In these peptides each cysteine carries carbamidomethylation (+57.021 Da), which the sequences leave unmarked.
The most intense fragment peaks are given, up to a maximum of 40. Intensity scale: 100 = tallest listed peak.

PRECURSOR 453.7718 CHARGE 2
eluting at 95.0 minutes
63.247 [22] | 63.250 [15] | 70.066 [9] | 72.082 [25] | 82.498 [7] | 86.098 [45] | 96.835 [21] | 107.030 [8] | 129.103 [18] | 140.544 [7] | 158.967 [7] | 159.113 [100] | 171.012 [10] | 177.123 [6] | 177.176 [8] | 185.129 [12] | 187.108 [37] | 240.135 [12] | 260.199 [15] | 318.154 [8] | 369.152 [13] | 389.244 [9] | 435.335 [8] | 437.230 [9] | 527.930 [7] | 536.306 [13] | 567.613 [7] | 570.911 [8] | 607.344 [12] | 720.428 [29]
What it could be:
  SVLAFEKI - very strong, 98%
Modifications: none
Monoisotopic mass: 905.5222 Da
Precursor mass error: +7.5 ppm
Share of listed intensity explained: 58%
Bond coverage: 5 of 7
Source protein: Alcohol dehydrogenase class-3 (adh-5, Q17335)
Residues: 377-384
Neutral mass: 905.529 Da
Residues whose order the peaks leave open: S1-V2, K7-I8
Assigned peaks: Imm-V = 72.082 | Imm-L/I = 86.098 | a2 = 159.113 | int LA = 185.129 | b2 = 187.108 | y2 = 260.199 | y3 = 389.244 | y4 = 536.306 | y5 = 607.344 | y6 = 720.428

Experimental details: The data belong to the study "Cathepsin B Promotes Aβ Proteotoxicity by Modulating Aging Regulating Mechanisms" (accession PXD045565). Species: Caenorhabditis elegans. Sample conditions: material: whole worm protein extract; extract: anti-Cy5 immunoprecipitation of probe-labelled proteins, gel band 20-70 kDa. Digestion protease: trypsin. Acquisition details: instrument Q Exactive, fragmentation HCD.